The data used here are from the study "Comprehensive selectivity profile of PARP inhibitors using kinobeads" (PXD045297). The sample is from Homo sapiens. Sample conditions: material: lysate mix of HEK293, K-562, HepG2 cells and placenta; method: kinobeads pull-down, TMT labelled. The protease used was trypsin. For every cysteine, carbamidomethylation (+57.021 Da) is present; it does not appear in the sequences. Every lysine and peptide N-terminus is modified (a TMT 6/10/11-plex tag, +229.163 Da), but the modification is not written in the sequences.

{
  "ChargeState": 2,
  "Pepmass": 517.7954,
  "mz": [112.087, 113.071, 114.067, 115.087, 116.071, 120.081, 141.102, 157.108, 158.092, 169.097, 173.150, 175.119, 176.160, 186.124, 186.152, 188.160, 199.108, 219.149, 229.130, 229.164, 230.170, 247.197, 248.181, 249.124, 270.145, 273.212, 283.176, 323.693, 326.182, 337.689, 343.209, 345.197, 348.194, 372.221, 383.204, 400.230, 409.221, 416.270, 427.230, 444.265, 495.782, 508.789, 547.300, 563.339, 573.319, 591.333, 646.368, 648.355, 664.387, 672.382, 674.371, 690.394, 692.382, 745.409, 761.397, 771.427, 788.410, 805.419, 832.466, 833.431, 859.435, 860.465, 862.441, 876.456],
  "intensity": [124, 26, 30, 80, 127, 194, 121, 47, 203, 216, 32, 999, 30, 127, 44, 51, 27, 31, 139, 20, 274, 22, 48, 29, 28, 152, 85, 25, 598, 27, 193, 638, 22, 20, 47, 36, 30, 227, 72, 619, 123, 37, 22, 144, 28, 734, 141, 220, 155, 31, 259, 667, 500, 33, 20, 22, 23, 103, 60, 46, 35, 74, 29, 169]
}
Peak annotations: 112.09 is imm(R-NH3), 120.08 is imm(F), 141.10 is PA-CO internal, 157.11 is y1-H2O, 158.09 is y1-NH3, 169.10 is PA internal, 175.12 is y1, 199.11 is TP internal, 229.13 is y2-NH3, 230.17 is intact tag, 249.12 is FT internal, 270.15 is TPA internal, 326.18 is y3-NH3, 343.21 is y3, 345.20 is b1, 348.19 is VFT internal, 416.27 is a2, 427.23 is y4-NH3, 444.27 is b2, 508.79 is parent-H2O²⁺, 563.34 is a3, 573.32 is b3-H2O, 591.33 is b3, 664.39 is a4, 672.38 is y6-H2O, 674.37 is b4-H2O, 690.39 is y6, 692.38 is b4, 771.43 is b5-H2O, 860.47 is b6
Leading candidate: DVFTPAR [high, 85%]
Elemental formula: C44[13C]4H76N11[15N]O13
Calculated mass: 1033.5759 Da
Matched intensity: 78%
Cleavages seen: 5 of 6
Species: Homo sapiens
Precursor neutral mass: 1033.576 Da
Specificity: one end was not made by the enzyme
Residues the ladder does not order: P5-A6